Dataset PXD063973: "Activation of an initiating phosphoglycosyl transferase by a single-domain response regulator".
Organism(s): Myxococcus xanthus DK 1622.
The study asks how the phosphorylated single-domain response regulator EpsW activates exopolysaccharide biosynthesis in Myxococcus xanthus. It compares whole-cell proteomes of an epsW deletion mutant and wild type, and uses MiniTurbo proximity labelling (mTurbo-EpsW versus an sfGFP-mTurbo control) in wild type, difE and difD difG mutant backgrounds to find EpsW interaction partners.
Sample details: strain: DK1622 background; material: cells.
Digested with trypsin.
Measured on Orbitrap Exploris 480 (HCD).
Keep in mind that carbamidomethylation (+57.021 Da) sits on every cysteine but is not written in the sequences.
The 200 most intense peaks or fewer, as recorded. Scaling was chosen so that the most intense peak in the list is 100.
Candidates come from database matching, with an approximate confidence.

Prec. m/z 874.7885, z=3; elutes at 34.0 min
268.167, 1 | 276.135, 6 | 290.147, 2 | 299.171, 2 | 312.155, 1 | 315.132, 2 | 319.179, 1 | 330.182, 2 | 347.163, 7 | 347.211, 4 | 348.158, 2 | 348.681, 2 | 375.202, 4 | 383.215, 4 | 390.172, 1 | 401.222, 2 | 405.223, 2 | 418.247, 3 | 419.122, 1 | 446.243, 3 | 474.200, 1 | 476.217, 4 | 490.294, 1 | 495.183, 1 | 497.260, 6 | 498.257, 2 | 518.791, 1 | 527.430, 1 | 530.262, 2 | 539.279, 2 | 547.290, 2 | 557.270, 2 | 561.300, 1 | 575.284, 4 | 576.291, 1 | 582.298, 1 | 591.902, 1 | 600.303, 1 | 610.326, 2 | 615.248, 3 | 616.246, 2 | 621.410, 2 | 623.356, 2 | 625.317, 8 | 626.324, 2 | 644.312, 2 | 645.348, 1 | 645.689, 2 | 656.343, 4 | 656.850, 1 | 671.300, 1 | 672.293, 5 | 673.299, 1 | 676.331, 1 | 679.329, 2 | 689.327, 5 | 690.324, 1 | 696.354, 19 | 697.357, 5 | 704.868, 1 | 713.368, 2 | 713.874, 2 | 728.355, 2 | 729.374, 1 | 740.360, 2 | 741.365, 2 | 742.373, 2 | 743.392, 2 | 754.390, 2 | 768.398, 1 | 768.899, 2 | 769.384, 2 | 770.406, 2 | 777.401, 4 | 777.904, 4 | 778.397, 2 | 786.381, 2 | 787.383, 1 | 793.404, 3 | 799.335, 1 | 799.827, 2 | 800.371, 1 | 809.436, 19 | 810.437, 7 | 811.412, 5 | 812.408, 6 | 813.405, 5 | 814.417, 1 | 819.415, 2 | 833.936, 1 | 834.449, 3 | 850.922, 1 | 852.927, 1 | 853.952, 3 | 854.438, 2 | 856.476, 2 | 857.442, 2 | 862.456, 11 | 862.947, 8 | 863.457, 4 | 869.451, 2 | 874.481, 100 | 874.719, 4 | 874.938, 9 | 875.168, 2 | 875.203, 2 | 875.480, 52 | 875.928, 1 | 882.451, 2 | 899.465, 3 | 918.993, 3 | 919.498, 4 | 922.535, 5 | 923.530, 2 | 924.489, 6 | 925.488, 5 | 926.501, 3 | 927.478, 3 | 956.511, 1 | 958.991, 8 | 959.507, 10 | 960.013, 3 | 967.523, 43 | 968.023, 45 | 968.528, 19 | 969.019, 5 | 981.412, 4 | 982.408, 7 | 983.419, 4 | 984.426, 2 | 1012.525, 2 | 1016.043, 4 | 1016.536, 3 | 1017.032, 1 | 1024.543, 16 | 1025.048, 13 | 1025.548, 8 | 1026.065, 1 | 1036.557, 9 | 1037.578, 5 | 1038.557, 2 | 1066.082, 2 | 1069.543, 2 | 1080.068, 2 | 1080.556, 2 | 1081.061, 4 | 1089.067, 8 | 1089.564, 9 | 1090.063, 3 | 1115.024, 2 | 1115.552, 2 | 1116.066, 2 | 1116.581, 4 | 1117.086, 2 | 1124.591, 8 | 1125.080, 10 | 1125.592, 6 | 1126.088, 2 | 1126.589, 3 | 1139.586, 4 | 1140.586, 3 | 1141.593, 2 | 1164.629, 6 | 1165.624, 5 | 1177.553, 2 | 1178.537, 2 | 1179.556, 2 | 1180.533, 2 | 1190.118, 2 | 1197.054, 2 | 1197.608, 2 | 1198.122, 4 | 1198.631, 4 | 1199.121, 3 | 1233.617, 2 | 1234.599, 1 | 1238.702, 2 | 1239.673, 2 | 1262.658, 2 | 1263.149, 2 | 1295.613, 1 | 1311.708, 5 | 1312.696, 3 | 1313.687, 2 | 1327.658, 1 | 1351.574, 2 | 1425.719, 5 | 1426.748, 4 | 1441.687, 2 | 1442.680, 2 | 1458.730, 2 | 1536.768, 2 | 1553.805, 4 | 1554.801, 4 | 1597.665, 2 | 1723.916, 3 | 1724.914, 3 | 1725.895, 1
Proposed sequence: VGAFAENPLGLQNFQNIIAQNHAR
Reliability: very strong
Modified residues: none | Formula: C116H180N36O34 | Theoretical neutral mass: 2621.3463 Da | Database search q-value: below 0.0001 | Species: Myxococcus xanthus | Precursor neutral mass: 2621.344 Da | Order not shown by the fragments: V1-G2, H22-R24
Explained peaks: y17++ M+1 (968.023), y17++ (967.523), y7 (809.436), y17++ M+2 (968.528), y6 (696.354), y18++ (1024.543), y18++ M+1 (1025.048), y15++ (862.456), y19++ M+1 (1089.564), y9 (1036.557), y18++ M+2 (1025.548), y17-NH3++ (958.991), y20++ (1124.591), y19++ (1089.067), y5 (625.317), y7 M+1 (810.437), y10 (1164.629), int(FQ) (276.135), y4 (497.260), y12 (1425.719), b7-NH3 (672.293), b7 (689.327), y8 (922.535), y6 M+1 (697.357), y11 (1311.708), y10 M+1 (1165.624), b6 (575.284), y21++ M+1 (1198.631), y13++ (777.401), y16++ M+1 (919.498), y13++ M+1 (777.904), a4 (347.211), y18-NH3++ (1016.043), y19-NH3++ M+1 (1081.061), y11++ (656.343), b4 (375.202), y13 (1553.805), y13 M+1 (1554.801), y3 (383.215), y21++ (1198.122), b9 (899.465), y16++ (918.993), y19++ M+2 (1090.063), b5 (446.243), y18-NH3++ M+1 (1016.536), y15 (1723.916), a5 (418.247), y15 M+1 (1724.914), y15-NH3++ (853.952), y20-NH3++ (1116.066), y12++ M+1 (713.874), int(PLGLQN) (623.356), y19-NH3++ (1080.556), b12 (1197.608), y5 M+1 (626.324), int(GLQ) (299.171), y7++ (405.223), y19-H2O++ (1080.068), a6 (547.290), y22++ (1233.617), y13-NH3 (1536.768), int(FAE) (348.158), y6++ (348.681), b14-NH3 M+1 (1442.680), y13-NH3++ (768.899), y12++ (713.368), int(AEN) (315.132), b6-H2O (557.270), b14-NH3 (1441.687), b8 (786.381), y6-NH3 (679.329), b9-NH3 (882.451), b14 (1458.730), y18-NH3++ M+2 (1017.032), y11++ M+1 (656.850), b7 M+1 (690.324), b7-NH3 M+1 (673.299), b8 M+1 (787.383), y12-NH3++ (704.868), b6 M+1 (576.291), y14++ (833.936), int(PLG) (268.167), y9++ (518.791)